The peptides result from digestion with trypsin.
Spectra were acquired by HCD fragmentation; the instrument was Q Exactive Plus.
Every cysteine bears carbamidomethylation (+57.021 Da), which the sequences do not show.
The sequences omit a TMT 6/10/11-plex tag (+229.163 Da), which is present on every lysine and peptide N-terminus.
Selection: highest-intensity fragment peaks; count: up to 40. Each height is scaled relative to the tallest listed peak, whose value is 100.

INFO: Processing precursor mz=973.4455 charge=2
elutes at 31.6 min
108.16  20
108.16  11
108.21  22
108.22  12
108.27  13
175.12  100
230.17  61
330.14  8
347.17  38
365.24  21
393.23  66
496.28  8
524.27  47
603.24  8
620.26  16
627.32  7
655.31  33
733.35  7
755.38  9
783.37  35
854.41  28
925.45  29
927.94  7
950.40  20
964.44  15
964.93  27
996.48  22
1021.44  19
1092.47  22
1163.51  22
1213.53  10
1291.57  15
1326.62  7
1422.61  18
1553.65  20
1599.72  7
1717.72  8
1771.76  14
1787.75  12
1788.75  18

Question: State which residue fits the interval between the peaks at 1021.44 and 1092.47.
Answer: Observed 71.03, residue mass 71.04, matched to alanine (A).

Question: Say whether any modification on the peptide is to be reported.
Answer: None to report.

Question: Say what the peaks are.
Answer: y1 = 175.12; y3 = 347.17; y6 = 620.26; y7 = 733.35; y9 = 950.40; y10 = 1021.44; y11 = 1092.47; y12 = 1163.51; y13 = 1291.57; y14 = 1422.61; y15 = 1553.65; b1 = 393.23; b2 = 524.27; b3 = 655.31; b4 = 783.37; b5 = 854.41; b6 = 925.45; b7 = 996.48; b9 = 1213.53; b10 = 1326.62; b13 = 1599.72; b15 = 1771.76; y3-NH3 = 330.14; y6-NH3 = 603.24; a1 = 365.24; a2 = 496.28; a3 = 627.32; a4 = 755.38; precursor-H2O²⁺ = 964.44; precursor-NH3²⁺ = 964.93; intact tag = 230.17

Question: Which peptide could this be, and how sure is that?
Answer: YMMQAAAGCIGSEGDR, confident, 99%

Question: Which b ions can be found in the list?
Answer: b1, b2, b3, b4, b5, b6, b7, b9, b10, b13 and b15.

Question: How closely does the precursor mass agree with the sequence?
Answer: Since the calculated m/z is 973.4420, the error works out to +3.6 ppm.

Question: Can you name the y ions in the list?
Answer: y1, y3, y6, y7, y9, y10, y11, y12, y13, y14 and y15.

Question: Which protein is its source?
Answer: glutamate synthase (NADPH) (DQK91_01380, A0A6P1ZLD3), residues 448 to 463.